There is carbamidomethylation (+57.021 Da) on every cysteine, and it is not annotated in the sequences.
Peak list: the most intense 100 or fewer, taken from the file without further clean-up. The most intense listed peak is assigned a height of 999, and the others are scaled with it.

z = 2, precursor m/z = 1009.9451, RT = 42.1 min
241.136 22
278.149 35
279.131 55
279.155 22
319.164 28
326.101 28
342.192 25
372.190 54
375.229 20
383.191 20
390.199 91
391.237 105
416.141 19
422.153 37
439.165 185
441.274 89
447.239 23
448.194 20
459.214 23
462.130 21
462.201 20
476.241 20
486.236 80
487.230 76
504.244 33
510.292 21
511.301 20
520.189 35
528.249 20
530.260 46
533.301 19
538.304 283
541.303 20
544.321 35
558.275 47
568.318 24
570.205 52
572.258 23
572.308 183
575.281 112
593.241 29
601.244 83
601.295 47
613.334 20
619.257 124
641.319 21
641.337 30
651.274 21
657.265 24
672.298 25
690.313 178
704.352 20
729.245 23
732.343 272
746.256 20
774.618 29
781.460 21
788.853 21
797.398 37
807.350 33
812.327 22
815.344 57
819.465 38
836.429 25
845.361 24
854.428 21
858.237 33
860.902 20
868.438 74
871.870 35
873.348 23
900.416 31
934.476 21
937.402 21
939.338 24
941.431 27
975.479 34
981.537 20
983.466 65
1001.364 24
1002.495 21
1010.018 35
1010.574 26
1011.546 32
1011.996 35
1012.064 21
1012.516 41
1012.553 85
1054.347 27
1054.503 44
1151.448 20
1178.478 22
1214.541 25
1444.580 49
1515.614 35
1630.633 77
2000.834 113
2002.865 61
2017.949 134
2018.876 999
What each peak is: y2 at 278.149 | b3-H2O at 372.190 | b3 at 390.199 | y3 at 391.237 | internal NADD at 416.141 | internal ADDC at 462.130 | b4-H2O at 486.236 | b4 at 504.244 | y4 at 538.304 | b5 at 575.281 | b6-H2O at 672.298 | b6 at 690.313 | y6 at 797.398 | y14++ at 815.344 | y7 at 868.438 | y15++ at 871.870 | y8 at 983.466 | y9 at 1054.503 | b10 at 1151.448 | y10 at 1214.541 | y12 at 1444.580 | y13 at 1515.614
What it could be:
- EFLNADDCADACVFLMK	strong
Calculated monoisotopic mass: 2017.8584 Da | Bond coverage: 13 of 16 | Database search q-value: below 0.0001 | Source protein: GDP-L-fucose synthase (fcl, A0A0H3C5H3) | Location: 225-241 | Organism: Caulobacter vibrioides | Observed mass: 2017.876 Da

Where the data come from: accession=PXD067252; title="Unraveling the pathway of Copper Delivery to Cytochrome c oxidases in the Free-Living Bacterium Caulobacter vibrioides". Material from Caulobacter vibrioides NA1000 was analysed. Conditions of this sample: strain: NA1000; material: whole cells. Proteins were proteolysed with trypsin. Analysis was carried out on timsTOF Pro.